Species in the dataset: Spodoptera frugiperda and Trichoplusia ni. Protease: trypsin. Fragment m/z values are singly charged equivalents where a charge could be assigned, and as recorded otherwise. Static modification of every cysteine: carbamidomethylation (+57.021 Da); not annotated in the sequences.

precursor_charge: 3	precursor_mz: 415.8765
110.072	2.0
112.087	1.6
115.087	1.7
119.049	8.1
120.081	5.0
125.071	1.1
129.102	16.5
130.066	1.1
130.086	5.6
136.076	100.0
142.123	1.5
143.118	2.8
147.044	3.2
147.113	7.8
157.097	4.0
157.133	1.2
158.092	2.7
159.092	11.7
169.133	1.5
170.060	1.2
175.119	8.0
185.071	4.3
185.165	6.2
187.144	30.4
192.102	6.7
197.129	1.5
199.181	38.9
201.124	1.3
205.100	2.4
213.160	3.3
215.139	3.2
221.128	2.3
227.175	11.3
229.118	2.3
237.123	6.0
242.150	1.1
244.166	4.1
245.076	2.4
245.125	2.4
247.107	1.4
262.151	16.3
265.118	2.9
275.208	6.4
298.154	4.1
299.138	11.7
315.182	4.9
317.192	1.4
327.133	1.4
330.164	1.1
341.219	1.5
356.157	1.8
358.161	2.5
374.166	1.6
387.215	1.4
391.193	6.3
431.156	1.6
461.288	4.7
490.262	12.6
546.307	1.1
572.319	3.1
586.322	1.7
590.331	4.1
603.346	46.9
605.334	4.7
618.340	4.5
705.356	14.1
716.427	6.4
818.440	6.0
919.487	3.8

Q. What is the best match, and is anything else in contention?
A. YYTIDEWKK (0.99)

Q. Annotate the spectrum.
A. 147.113 is y1, 275.208 is y2, 461.288 is y3, 590.331 is y4, 705.356 is y5, 818.440 is y6, 919.487 is y7, 327.133 is b2, 129.102 is y1-H2O, 130.086 is y1-NH3, 572.319 is y4-H2O, 299.138 is a2, 330.164 is int. TID, 358.161 is int. IDE, 431.156 is int. DEW, 136.076 is imm Y, 159.092 is imm W

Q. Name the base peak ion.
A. What appears at m/z 136.076 is imm Y, namely the immonium ion of tyrosine.